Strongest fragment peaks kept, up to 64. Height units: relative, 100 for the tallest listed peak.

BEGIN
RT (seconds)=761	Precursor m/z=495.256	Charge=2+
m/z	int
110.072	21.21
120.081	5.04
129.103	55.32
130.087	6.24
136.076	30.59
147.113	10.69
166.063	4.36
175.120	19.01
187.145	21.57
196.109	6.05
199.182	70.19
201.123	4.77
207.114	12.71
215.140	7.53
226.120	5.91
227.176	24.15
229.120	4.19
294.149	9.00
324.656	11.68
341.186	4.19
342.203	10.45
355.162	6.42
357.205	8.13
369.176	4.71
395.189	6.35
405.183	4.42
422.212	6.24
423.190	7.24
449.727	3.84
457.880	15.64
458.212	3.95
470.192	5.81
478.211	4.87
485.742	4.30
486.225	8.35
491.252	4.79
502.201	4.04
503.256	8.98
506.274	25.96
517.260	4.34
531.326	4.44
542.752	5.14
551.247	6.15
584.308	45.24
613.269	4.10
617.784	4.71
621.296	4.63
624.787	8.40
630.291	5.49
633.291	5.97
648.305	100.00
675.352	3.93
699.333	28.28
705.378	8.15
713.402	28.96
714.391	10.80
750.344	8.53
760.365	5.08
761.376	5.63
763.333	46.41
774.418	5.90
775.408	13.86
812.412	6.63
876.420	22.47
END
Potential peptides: {"ILDPQEM[Oxidation]K": 0.99}
Mods: oxidation on M7; Explained intensity: 56%; Cleavages seen: 7 of 7; Neutral mass: 988.497 Da; Cleavage: one end was not made by the enzyme
Assignments: y1 at 147.113, y2 at 294.149, y3 at 423.190, y4 at 551.247, y5 at 648.305, y5²⁺ at 324.656, y6 at 763.333, y7 at 876.420, b2 at 227.176, b3 at 342.203, y1-H2O at 129.103, y1-NH3 at 130.087, y3-H2O at 405.183, y5-CH4SO at 584.308, y5-H2O at 630.291, y6-CH4SO at 699.333, y7-CH4SO at 812.412, a2 at 199.182, int(PQE) at 355.162, int(DPQE) at 470.192, int(PQEM[Oxidation]) at 502.201

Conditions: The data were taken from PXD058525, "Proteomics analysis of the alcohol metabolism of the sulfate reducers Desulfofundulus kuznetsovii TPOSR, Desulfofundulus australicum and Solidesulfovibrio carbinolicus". Recorded for this sample: material: cells; genotype: wild type; treatment: electron donor: methanol; dose: 20 mM; medium: sulfate basal medium with cobalt and vitamin B12; time: mid-exponential phase. Digestion: trypsin. Tandem mass spectra were obtained on Orbitrap Exploris 480 by means of HCD fragmentation.